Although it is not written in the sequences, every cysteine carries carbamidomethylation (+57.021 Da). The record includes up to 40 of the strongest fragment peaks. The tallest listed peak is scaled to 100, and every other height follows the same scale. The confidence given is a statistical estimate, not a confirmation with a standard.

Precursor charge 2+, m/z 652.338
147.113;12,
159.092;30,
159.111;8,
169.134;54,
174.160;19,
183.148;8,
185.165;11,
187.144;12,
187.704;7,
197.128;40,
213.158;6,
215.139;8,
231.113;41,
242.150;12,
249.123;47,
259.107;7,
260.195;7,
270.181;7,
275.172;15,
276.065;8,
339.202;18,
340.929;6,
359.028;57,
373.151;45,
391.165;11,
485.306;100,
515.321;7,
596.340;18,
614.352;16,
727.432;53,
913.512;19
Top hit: EFNWIEPLQK
ID confidence: 99%
Modified residues: none; Molecular formula: C62H90N14O17; Share of listed intensity explained: 57%; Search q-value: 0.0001; Taxon: Caenorhabditis elegans; Measured neutral mass: 1302.661 Da
Ions assigned: 485.306 is y4 | 727.432 is y6 | 249.123 is a2 | 373.151 is b3-H2O | 159.092 is immonium W | 913.512 is y7 | 596.340 is y5-H2O | 339.202 is int(PLQ) | 614.352 is y5 | 275.172 is y2 | 242.150 is int(LQ) | 147.113 is y1 | 391.165 is b3 | 259.107 is b2-H2O

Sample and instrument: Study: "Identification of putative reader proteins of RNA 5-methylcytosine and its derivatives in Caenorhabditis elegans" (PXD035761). Origin (species): Caenorhabditis elegans. Sample details: material: whole worm lysate, RNA bait pulldown; time: gravid adult; medium: NGM plates with E. coli HB101. Digested with trypsin. The mass spectrometer used for acquisition was Q Exactive. Fragment m/z values are singly charged equivalents where a charge could be assigned, and as recorded otherwise.